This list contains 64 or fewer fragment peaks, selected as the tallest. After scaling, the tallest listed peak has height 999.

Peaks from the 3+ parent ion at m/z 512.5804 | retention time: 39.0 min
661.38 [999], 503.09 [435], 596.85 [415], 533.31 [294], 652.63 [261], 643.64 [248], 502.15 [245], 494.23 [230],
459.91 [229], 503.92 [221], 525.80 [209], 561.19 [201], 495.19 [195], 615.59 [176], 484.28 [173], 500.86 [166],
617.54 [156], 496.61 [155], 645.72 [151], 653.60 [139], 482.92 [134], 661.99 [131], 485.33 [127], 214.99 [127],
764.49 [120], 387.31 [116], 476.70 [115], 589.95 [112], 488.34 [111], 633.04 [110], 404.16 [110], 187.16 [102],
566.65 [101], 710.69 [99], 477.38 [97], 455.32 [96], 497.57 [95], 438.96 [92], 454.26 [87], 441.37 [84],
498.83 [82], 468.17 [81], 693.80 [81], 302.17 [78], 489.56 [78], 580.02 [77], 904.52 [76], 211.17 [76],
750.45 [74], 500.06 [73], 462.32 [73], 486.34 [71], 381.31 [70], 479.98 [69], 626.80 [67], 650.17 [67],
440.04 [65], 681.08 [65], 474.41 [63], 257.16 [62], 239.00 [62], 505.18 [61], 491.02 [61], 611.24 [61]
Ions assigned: 404.16 is y4; 533.31 is y5; 525.80 is y9++; 561.19 is y10++; 596.85 is y11++; 661.38 is y12++; 474.41 is y13+++; 214.99 is b2; 904.52 is b8; 502.15 is b9++; 566.65 is b10++; 645.72 is b12++; 468.17 is b5-H2O; 187.16 is a2
Possible peptides:
- DVEAAMRMVEGTAR [99%]
Mods: none | Precursor error: -2.5 ppm | Share of listed intensity explained: 35% | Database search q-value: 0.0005 | From protein: Large ribosomal subunit protein uL11 (rplK, Q06796) | Protein positions: 120-133 | Species: Bacillus subtilis | Precursor neutral mass: 1534.719 Da | Order not shown by the fragments: M6-M8, G11-T12, A13-R14

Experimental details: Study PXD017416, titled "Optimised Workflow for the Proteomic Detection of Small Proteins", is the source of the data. Source species: Bacillus subtilis subsp. subtilis str. 168. Recorded for this sample: strain: 168 trp+; material: cells (intracellular proteins); extract: Lys-C digest; method: LTQ Orbitrap Elite, CID. Fragmentation by CID. MS2 resolution: low (0.5 m/z tolerance).